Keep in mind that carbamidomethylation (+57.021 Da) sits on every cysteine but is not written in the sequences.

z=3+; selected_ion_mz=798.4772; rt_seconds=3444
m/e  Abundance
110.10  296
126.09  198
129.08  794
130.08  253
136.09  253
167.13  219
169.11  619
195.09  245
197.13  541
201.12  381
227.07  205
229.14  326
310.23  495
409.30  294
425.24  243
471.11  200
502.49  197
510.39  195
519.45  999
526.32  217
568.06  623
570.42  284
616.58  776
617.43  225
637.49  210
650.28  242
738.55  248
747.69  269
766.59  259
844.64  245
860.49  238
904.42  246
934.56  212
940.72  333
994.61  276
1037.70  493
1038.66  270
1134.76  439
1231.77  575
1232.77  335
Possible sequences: {"VEPVLVTKQPAPPPPLEAAALKK": "90%"}
Elemental formula: C112H189N27O30
Monoisotopic mass: 2392.4094 Da
Intensity explained: 55%
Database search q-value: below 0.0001
Protein: Kinectin (Ktn1, Q61595)
Organism: Mus musculus
Observed mass: 2392.410 Da
Order taken from the database: V1-E2, P3-V4, L5-V6, K8-Q9, P10-A11, P15-K23
Annotated peaks: 129.08 (y1-H2O) | 201.12 (a2) | 229.14 (b2) | 425.24 (b4) | 471.11 (y9++) | 510.39 (a5 or y15+++) | 519.45 (y10++) | 568.06 (y11++) | 616.58 (y12++) | 637.49 (b6) | 738.55 (b7) | 940.72 (y9) | 994.61 (b9) | 1037.70 (y10) | 1038.66 (y10 M+1) | 1134.76 (y11) | 1231.77 (y12) | 1232.77 (y12 M+1)

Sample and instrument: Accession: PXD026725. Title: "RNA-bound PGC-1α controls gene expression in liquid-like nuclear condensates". Source species: Mus musculus. Digestion: trypsin. Fragment tolerance: 0.5 m/z.